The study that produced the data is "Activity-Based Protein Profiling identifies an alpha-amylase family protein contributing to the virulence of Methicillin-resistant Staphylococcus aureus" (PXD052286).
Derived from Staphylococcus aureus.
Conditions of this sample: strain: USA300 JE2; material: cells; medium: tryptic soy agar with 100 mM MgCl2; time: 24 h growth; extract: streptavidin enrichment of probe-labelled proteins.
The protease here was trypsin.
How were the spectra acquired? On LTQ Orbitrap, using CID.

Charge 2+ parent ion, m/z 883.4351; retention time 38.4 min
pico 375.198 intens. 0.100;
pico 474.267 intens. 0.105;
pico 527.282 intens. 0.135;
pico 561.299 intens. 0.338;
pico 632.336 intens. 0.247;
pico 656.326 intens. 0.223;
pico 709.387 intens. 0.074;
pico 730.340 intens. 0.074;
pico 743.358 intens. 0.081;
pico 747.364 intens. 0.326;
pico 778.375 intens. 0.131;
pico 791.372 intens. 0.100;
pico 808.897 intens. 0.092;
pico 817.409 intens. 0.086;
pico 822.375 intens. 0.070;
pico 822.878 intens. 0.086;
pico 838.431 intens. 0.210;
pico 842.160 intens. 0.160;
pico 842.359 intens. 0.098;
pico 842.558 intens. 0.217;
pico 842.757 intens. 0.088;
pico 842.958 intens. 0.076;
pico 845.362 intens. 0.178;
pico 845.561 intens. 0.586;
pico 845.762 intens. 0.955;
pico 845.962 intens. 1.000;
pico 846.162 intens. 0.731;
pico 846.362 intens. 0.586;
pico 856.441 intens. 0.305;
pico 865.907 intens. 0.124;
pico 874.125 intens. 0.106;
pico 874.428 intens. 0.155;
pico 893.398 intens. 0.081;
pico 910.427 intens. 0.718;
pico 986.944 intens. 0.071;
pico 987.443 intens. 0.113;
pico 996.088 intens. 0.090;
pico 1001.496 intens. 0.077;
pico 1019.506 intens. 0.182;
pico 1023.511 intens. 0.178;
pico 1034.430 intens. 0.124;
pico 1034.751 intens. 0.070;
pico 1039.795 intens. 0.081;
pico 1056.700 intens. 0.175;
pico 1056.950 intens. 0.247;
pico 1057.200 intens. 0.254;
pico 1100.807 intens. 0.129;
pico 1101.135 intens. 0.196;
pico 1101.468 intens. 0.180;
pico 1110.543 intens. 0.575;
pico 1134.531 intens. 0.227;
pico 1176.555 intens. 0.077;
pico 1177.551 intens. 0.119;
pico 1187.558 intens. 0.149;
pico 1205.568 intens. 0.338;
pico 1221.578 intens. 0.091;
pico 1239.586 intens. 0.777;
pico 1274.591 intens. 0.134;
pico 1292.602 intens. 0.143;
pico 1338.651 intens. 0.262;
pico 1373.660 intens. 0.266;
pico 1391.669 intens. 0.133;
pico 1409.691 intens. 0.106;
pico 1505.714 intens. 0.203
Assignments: 375.198 y3, 474.267 y4, 561.299 y5, 632.336 y6, 747.364 y7, 910.427 y8, 1023.511 y9, 1110.543 y10, 1239.586 y11, 1338.651 y12, 1409.691 y13, 791.372 y15 2+, 527.282 b6, 656.326 b7, 743.358 b8, 856.441 b9, 1019.506 b10, 1134.531 b11, 1205.568 b12, 1292.602 b13, 1391.669 b14, 1505.714 b15, 817.409 b16 2+, 730.340 y7-NH3, 893.398 y8-NH3, 1221.578 y11-H2O, 838.431 b9-H2O, 1001.496 b10-H2O, 1187.558 b12-H2O, 1274.591 b13-H2O, 1373.660 b14-H2O, 808.897 b16-NH3 2+, 874.428 prec-H2O 2+
Interpretation: ALGDAVESIYDASVNKN
Posterior probability: 99%
Alternative assignments: none found
Molecular formula: C75H120N20O29 | Precursor error: +1.5 ppm | Explained intensity: 50% | Bond coverage: 14 of 16 | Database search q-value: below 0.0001 | From protein: Fructose-bisphosphate aldolase class 1 (fda, P67472)